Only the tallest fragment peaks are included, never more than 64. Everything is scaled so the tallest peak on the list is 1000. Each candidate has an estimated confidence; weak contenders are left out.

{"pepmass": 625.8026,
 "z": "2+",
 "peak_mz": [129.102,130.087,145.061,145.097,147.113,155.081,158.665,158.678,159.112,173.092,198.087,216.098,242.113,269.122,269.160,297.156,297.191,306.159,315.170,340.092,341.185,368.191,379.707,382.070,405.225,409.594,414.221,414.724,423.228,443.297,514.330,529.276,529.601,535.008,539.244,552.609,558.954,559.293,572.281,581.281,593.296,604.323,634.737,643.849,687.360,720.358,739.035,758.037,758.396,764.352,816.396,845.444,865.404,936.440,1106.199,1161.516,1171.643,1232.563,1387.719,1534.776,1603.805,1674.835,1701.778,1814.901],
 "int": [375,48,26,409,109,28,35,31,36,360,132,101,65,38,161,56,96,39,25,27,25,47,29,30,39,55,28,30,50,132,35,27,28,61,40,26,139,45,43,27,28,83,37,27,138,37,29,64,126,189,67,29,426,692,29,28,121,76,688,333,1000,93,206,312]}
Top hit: AGSVATC[+57.0215]QAVMR
How sure: very high, 99%
Modified residues: carbamidomethylation on C7 | Chemical formula: C49H87N17O17S2 | Mass error: -0.1 ppm | Share of listed intensity explained: 23% | Protein's organism: Homo sapiens | Observed mass: 1249.591 Da | Order not fixed by the main ion series: A1-S3, Q8-A9, M11-R12
Fragment assignments:
936.44  y8
865.40  y7
764.35  y6
198.09  b3-H2O
216.10  b3
604.32  y5
297.16  b4-H2O
368.19  b5-H2O
405.23  y3
306.16  y2
581.28  y11-H2O++
315.17  b4

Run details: Origin (species): Homo sapiens. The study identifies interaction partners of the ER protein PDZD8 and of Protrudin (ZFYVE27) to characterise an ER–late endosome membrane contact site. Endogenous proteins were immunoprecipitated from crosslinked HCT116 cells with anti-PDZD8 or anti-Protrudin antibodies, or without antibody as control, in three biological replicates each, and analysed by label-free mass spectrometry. Sample conditions: strain: HCT116; material: cells; treatment: DSP crosslinking; extract: immunoprecipitation, on-bead tryptic digest. The protease used was trypsin. The data come from Q Exactive Plus. The peak lists were processed by MaxQuant, which moves fragments of known charge to their 1+ m/z.